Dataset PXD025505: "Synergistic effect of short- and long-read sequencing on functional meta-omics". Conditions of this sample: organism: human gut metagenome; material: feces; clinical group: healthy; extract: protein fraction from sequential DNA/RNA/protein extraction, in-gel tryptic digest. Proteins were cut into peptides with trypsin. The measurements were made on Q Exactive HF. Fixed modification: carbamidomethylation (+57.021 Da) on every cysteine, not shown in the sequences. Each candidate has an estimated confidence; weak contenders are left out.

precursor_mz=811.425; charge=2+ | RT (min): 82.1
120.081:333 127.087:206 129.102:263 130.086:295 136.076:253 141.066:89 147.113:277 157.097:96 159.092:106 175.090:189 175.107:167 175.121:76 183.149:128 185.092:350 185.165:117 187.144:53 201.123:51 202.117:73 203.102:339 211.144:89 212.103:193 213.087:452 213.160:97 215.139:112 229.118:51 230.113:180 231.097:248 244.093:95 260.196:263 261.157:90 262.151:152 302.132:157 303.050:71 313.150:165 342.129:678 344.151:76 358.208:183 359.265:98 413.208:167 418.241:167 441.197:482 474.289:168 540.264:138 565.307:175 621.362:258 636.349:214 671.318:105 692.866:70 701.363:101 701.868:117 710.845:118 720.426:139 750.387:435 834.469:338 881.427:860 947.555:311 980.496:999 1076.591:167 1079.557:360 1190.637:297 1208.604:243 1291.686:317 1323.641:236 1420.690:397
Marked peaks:
147.113 → y1 +K
260.196 → y2 +L
359.265 → y3 +V
474.289 → y4 +D
621.362 → y5 +F
720.426 → y6 +V
834.469 → y7 +N
947.555 → y8 +L
1076.591 → y9 +E
1190.637 → y10 +N
1291.686 → y11 +T
203.102 → b2 +TT
129.102 → y1-18
130.086 → y1-17
701.363 → y12-18^2
701.868 → y12-17^2
185.092 → b2-18
313.150 → b3-18
175.107 → a2
120.081 → immonium F
Possible identities: {"TTQTNELNVFDVLK": "very strong, 99%"}
Explained intensity: 33%; Precursor neutral mass: 1620.835 Da; Stretches of unproven order: none